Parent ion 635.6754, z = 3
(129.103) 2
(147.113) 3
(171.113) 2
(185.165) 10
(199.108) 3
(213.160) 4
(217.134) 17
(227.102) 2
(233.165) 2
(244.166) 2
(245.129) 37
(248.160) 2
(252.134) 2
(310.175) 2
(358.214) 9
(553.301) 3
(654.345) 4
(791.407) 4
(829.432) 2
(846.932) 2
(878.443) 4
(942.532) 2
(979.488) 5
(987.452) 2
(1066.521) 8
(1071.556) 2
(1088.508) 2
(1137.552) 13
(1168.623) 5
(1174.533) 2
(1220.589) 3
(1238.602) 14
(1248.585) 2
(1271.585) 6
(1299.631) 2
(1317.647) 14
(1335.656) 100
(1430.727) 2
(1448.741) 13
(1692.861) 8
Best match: VLPFIPTASTSHTGFTTK (99%)
Mods: none; Chemical formula: C88H137N21O26; Precursor error: +0.0 ppm; Share of listed intensity explained: 89%; Bonds covered: 13 of 17; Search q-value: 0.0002
Annotation: 129.103 (y1-H2O) | 147.113 (y1) | 171.113 (internal PT-CO) | 185.165 (a2) | 199.108 (internal PT) | 213.160 (b2) | 217.134 (internal PF-CO) | 245.129 (internal PF) | 248.160 (y2) | 358.214 (internal LPF) | 553.301 (y5) | 654.345 (y6) | 791.407 (y7) | 829.432 (b16 2+) | 846.932 (y16 2+) | 878.443 (y8) | 979.488 (y9) | 1066.521 (y10) | 1137.552 (y11) | 1220.589 (y12-H2O) | 1238.602 (y12) | 1317.647 (y13-H2O) | 1335.656 (y13) | 1430.727 (y14-H2O) | 1448.741 (y14) | 1692.861 (y16)

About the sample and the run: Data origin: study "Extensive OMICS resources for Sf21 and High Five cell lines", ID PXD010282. The study covers Spodoptera frugiperda and Trichoplusia ni. Experimental condition: strain: High Five; material: cells; extract: tryptic peptides, high pH reversed-phase prefractionated; method: MaxQuant Andromeda peak list, HCD FTMS. Proteins were digested with trypsin. Fragment peaks have been charge-reduced to 1+ wherever their charge could be determined.